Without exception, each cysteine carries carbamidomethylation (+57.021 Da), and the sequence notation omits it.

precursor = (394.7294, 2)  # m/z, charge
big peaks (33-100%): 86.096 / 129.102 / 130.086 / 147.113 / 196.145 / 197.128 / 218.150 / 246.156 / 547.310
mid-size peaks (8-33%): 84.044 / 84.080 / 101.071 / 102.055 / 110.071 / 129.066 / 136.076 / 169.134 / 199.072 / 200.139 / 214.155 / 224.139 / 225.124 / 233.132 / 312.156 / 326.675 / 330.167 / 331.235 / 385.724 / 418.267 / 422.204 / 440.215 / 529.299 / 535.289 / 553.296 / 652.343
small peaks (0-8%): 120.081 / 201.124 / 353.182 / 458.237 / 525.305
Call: QIESLAK (high)
Modifications: none | Elemental formula: C34H61N9O12 | Calculated mass: 787.4440 Da | Precursor mass error: +0.4 ppm | Intensity explained: 65% | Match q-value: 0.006 | Stretches of unproven order: Q1-I2
Identified fragments: imm(E-H2O) at 84.044, imm(K-NH3) at 84.080, imm(L/I) at 86.096, a1+ at 101.071, imm(E) at 102.055, y1-H2O+ at 129.102, y1-NH3+ at 130.086, y1+ at 147.113, y2-H2O+ at 200.139, y2-NH3+ at 201.124, a2+ at 214.155, y2+ at 218.150, b2-H2O+ at 224.139, b2-NH3+ at 225.124, int IES-H2O at 312.156, int IES at 330.167, y3+ at 331.235, b3-H2O+ at 353.182, precursor-H2O++ at 385.724, y4+ at 418.267, b4-H2O+ at 440.215, y5-H2O+ at 529.299, y5+ at 547.310, b5-H2O+ at 553.296

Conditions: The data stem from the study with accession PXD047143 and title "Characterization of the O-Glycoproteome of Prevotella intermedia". organism=Prevotella intermedia ATCC 25611 = DSM 20706. Sample conditions: strain: ATCC 25611. The protein sample was treated with trypsin for digestion. Spectrometer: Orbitrap Fusion Lumos.